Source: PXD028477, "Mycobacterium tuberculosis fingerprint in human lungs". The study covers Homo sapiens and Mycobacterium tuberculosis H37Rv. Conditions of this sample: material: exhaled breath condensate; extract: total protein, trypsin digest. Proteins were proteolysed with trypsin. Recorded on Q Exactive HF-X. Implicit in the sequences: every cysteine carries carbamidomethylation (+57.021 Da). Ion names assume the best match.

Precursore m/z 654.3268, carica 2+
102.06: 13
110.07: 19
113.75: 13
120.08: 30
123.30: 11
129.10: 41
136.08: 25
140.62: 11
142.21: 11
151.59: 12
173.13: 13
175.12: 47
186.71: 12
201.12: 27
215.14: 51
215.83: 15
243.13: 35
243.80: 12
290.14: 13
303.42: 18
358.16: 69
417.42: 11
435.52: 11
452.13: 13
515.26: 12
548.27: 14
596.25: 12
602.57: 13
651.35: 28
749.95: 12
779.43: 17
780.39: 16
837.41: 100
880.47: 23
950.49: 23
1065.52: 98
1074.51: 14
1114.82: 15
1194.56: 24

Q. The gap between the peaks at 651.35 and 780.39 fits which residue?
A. The spacing comes out at 129.04. That corresponds to glutamate (E), residue mass 129.04.

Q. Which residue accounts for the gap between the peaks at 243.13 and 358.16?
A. Gap of 115.03 observed, consistent with residue mass 115.03 for aspartate (D).

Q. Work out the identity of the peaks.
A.
175.12: y1
290.14: y2
651.35: y5
780.39: y6
837.41: y7
950.49: y8
1065.52: y9
1194.56: y10
243.13: b2
358.16: b3
215.14: a2
102.06: imm. E
120.08: imm. F

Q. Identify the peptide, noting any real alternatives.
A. IEDLGEFLTDR (secure, 99%)

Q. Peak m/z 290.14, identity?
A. The m/z 290.14 peak is y2, meaning the last 2 residues (DR), charge 1+.